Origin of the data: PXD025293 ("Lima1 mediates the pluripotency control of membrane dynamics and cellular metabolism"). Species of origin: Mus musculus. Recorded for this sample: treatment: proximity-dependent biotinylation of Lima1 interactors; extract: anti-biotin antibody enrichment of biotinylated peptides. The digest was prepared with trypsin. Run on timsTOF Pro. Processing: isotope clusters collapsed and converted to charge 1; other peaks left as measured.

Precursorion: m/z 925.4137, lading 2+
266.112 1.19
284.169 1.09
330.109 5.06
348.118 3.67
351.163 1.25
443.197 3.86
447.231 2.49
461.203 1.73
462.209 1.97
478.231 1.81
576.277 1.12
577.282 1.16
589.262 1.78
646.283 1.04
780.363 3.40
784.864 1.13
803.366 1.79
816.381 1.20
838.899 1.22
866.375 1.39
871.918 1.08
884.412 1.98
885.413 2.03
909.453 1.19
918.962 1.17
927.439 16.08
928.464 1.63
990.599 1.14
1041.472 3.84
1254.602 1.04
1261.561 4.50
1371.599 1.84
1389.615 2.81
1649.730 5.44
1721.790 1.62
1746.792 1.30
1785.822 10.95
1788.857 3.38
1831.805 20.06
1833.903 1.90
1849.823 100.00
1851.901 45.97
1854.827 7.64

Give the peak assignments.
y2 at 284.17, b3-H2O at 330.11, b3 at 348.12, b4-H2O at 443.20, y3 at 447.23, b4 at 461.20, y4 at 576.28, b5 at 589.26, b6 at 646.28, y6 at 780.36, y7 at 927.44, y8 at 1041.47, y10 at 1261.56, y11-H2O at 1371.60, y11 at 1389.62, y13 at 1649.73

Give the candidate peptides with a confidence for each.
- EAM[+15.9949]IQGYNFGFEYHK, 0.99